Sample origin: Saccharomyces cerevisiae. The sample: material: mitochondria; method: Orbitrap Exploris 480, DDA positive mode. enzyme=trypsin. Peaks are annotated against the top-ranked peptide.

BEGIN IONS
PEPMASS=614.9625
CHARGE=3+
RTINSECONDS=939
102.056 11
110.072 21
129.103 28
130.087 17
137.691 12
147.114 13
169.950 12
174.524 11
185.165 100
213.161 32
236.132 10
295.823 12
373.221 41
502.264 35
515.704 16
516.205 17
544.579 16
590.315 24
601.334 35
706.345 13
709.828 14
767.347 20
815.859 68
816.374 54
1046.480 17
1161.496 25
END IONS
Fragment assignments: 373.221 [y3 +PTR] | 502.264 [y4 +E] | 601.334 [y5 +V] | 1046.480 [y9] | 1161.496 [y10 +D] | 709.828 [y12++ +EK] | 767.347 [y13++ +D] | 815.859 [y14++ +P] | 213.161 [b2 +IV] | 185.165 [a2] | 102.056 [immonium E]
Call: IVPDEKDTDNDVEPTR - 99%
Modifications: none; Error: +0.7 ppm; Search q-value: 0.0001; Protein: Lon protease homolog, mitochondrial (PIM1, P36775); Observed mass: 1841.866 Da; Stretches of unproven order: I1-V2, E5-K6, T8-D11, P14-R16